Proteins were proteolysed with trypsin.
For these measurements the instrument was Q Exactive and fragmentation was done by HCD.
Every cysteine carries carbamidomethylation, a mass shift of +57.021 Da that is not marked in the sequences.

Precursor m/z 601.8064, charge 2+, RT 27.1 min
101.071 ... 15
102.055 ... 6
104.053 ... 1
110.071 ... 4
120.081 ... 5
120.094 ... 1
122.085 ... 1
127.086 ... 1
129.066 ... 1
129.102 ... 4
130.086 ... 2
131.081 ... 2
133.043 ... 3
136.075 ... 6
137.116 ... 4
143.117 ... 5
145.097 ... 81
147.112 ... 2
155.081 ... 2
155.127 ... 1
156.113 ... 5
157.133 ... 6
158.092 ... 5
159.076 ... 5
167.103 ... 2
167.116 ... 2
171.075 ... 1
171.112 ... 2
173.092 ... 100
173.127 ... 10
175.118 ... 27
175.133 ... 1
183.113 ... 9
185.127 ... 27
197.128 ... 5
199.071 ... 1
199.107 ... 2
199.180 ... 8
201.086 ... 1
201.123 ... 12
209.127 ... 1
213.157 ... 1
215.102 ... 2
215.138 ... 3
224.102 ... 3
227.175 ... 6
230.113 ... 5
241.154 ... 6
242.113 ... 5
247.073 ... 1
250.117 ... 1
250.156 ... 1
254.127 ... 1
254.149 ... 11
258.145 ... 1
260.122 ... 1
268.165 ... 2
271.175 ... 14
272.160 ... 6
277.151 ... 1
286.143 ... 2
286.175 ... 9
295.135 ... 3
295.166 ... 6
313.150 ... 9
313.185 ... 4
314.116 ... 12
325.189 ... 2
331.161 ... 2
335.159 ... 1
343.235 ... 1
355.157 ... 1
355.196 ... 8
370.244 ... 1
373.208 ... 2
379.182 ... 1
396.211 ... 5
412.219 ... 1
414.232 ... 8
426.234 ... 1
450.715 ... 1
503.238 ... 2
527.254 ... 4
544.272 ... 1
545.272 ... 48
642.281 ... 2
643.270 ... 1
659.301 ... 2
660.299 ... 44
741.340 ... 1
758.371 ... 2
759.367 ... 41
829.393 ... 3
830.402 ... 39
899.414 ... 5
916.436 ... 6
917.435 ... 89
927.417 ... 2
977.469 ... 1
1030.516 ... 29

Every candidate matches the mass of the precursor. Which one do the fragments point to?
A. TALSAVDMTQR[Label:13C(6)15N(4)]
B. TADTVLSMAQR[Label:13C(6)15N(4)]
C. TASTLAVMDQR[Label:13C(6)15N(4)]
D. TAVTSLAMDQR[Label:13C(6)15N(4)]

A, i.e. TALSAVDMTQR[Label:13C(6)15N(4)]. Matched ions (b and y): 12 for A, 4 for B, 5 for C and 7 for D.

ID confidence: almost certain
Identified fragments: 101.071: imm Q, 104.053: imm M, 131.081: SA-28 internal, 143.117: AV-28 internal, 145.097: a2, 155.081: b2-18, 159.076: SA internal, 167.116: y1-18, 171.112: AV internal, 173.092: b2, 173.127: LS-28 internal, 183.113: LS-18 internal, 185.127: y1, 201.123: LS internal, 215.102: VD internal, 230.113: TQ internal, 247.073: DM internal, 254.149: ALS-18 internal, 258.145: SAV internal, 268.165: b3-18, 272.160: ALS internal, 286.175: b3, 313.185: y2, 355.196: b4-18, 373.208: b4, 414.232: y3, 426.234: b5-18, 545.272: y4, 643.270: y5-17, 660.299: y5, 759.367: y6, 830.402: y7, 917.435: y8, 1030.516: y9